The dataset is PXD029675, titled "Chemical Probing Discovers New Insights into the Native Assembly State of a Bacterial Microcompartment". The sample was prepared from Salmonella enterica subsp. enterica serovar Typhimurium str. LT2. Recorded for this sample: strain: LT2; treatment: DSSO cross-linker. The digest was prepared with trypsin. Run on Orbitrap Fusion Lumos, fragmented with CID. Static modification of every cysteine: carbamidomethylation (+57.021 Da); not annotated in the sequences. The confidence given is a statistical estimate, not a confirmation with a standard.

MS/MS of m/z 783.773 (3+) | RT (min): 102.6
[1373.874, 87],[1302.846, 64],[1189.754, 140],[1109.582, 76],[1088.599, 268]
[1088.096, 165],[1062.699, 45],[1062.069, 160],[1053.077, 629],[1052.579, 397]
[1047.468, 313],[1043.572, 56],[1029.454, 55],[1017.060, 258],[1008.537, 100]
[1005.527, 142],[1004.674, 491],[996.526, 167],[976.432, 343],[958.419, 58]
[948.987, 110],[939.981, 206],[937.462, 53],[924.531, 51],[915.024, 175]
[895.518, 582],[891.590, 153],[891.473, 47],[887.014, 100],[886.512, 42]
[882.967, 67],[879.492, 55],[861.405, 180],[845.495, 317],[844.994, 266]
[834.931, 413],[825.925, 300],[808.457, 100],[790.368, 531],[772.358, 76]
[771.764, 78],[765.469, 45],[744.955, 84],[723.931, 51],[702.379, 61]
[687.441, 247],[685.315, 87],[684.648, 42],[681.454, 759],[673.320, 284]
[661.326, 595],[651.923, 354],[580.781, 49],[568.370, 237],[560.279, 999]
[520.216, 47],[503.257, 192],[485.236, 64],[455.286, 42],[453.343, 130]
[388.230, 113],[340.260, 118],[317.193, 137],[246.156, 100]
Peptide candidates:
1) ILLIDLPLLGQLADAETGDAAAR 99%
Theoretical neutral mass: 2348.2951 Da | Matched intensity: 62% | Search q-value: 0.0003 | From protein: Bacterial microcompartment assembly protein PduM (pduM, Q9XDN4) | Position in protein: 49-71 | Taxon: Salmonella typhimurium | Order taken from the database: P7-L8, G10-Q11, A22-R23
Assignments: 246.156 = y2, 317.193 = y3, 340.260 = b3, 388.230 = y4, 453.343 = b4, 455.286 = internal LLID, 503.257 = y5, 560.279 = y6, 568.370 = b5, 580.781 = y12^2, 661.326 = y7, 673.320 = y14^2, 681.454 = b6, 772.358 = y8-18, 790.368 = y8, 825.925 = y17-18^2, 834.931 = y17^2, 861.405 = y9, 882.967 = y18-17^2, 891.473 = y18^2, 891.590 = b8, 939.981 = y19-18^2, 948.987 = y19^2, 958.419 = y10-18, 976.432 = y10, 996.526 = y20-18^2, 1004.674 = b9, 1005.527 = y20^2, 1029.454 = y11-18, 1047.468 = y11, 1062.069 = y21^2, 1189.754 = b11, 1302.846 = b12, 1373.874 = b13